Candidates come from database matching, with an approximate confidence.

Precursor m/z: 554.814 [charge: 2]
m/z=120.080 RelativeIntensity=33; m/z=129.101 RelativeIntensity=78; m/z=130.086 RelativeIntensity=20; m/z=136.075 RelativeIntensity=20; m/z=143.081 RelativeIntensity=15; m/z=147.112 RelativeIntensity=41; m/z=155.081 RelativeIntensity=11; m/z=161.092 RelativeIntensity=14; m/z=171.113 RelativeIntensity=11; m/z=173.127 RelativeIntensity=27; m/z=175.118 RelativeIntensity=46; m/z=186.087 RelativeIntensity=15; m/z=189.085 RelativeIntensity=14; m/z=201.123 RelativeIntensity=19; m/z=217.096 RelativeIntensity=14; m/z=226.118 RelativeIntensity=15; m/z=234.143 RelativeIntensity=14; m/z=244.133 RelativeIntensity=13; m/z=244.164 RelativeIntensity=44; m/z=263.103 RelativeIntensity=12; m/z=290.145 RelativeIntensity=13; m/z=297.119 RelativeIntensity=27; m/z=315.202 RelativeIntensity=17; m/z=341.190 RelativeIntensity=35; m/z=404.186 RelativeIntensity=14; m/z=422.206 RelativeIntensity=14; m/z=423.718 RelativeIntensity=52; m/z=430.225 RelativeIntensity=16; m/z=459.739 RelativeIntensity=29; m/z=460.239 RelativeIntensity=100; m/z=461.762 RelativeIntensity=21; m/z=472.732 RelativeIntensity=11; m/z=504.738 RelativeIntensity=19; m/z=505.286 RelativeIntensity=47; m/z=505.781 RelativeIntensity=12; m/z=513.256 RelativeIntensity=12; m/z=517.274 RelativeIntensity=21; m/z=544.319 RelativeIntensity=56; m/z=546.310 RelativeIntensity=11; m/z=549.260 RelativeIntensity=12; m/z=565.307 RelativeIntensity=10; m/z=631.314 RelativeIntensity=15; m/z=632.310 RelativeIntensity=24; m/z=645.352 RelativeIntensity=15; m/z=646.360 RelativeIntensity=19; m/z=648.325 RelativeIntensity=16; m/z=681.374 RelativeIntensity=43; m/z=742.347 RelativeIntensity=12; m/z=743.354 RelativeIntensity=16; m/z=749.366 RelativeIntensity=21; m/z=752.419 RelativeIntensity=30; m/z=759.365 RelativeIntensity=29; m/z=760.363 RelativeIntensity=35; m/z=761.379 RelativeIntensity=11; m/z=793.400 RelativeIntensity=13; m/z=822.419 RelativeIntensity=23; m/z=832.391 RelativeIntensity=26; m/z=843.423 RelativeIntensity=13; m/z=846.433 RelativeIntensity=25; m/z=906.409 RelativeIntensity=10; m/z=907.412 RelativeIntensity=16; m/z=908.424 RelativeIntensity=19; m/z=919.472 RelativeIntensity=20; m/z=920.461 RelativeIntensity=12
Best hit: VSGLAHGVVNR (high)
Modifications: none
Calculated mass: 1107.6149 Da
Explained intensity: 21%
Protein: UBR-type domain-containing protein (ubr-4, A0A0S4XR36)
Residues: 4026-4036
Measured neutral mass: 1107.613 Da
Peak labels: 175.118 is y1+; 226.118 is b3-H2O+; 244.133 is b3+; 341.190 is y6++; 461.762 is y9++; 505.286 is y10++; 544.319 is y5+; 565.307 is b6+; 681.374 is y6+; 752.419 is y7+

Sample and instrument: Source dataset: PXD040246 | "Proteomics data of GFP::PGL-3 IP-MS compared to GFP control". Organism of origin: Caenorhabditis elegans. Recorded for this sample: material: embryos; treatment: heat stress (26 °C); extract: GFP-Trap immunoprecipitation. Enzymatic digestion was performed using trypsin. Which instrument and fragmentation? Orbitrap Exploris 480 and HCD.